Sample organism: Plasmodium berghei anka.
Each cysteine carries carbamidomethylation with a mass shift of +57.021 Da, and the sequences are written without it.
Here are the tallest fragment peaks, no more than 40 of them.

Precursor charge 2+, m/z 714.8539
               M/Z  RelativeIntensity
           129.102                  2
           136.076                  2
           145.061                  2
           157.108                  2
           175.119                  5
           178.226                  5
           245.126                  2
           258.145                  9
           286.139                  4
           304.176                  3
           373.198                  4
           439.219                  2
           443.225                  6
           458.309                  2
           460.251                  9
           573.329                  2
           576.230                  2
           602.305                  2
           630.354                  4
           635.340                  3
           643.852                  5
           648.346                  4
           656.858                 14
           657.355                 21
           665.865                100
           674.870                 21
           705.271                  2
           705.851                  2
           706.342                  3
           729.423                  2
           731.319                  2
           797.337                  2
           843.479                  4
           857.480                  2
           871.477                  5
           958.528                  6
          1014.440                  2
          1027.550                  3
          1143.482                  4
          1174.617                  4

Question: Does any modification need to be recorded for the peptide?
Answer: Yes; phosphorylation on S3.

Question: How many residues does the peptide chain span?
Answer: The peptide has 12 residues.

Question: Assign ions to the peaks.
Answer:
175.12,y1 +R
460.25,y4 +PTS
573.33,y5 +I
630.35,y6 +G
729.42,y7 +V
857.48,y8 +Q
958.53,y9 +T
304.18,b2 +RF
157.11,y1-H2O
245.13,y2-NH3
443.23,y4-NH3
1027.55,y10-H3PO4
1174.62,y11-H3PO4
373.20,b3-H3PO4
602.31,b5-H3PO4
871.48,b8-H3PO4
665.87,precursor-H3PO4++
705.85,precursor-H2O++
706.34,precursor-NH3++
286.14,internal-PTS

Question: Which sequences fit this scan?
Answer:
1. RFS[+79.9663]TQVGIPTSR 98%